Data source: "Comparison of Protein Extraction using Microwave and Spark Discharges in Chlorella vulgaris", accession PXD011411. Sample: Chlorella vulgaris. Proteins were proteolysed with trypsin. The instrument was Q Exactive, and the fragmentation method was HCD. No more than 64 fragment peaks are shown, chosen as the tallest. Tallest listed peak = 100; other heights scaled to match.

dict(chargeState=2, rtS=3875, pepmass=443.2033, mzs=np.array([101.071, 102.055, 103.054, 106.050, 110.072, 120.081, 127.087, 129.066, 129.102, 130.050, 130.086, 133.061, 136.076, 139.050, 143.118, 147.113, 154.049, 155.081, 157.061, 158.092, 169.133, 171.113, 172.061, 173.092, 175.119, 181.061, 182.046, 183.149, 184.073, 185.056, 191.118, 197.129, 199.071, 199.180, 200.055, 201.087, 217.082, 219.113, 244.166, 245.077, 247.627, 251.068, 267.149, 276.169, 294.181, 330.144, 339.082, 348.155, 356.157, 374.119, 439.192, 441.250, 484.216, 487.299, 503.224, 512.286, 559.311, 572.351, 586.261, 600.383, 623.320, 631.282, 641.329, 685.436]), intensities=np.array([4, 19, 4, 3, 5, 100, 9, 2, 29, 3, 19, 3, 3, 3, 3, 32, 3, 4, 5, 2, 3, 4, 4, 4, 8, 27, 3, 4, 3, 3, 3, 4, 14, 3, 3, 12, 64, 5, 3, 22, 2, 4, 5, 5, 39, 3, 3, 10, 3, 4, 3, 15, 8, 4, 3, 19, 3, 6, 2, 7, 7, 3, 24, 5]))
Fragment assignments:
ion	m/z
y1 +K	147.113
y2 +F	294.181
y3 +F	441.250
y4 +A	512.286
y5 +E	641.329
b2 +DE	245.077
b3 +E	374.119
y1-H2O	129.102
y1-NH3	130.086
y2-H2O	276.169
y5-H2O	623.320
a2	217.082
internal EA-CO	173.092
internal AF-CO	191.118
internal EA	201.087
internal AF	219.113
internal EAF-H2O	330.144
internal EAF	348.155
imm. E	102.055
imm. F	120.081
Candidate peptides:
- DEEAFFK (confidence 99%)
Modified residues: none
Chemical formula: C41H56N8O14
Monoisotopic mass: 884.3916 Da
Error: +0.5 ppm
Share of listed intensity explained: 68%
Bond coverage: 5 of 6
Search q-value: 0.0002
Source protein: Cytochrome c peroxidase, mitochondrial (D9Q98_009390, A0A9D4TPD1)
Position in protein: 317-323
Organism: Chlorella vulgaris
Precursor neutral mass: 884.392 Da
Stretches of unproven order: D1-E2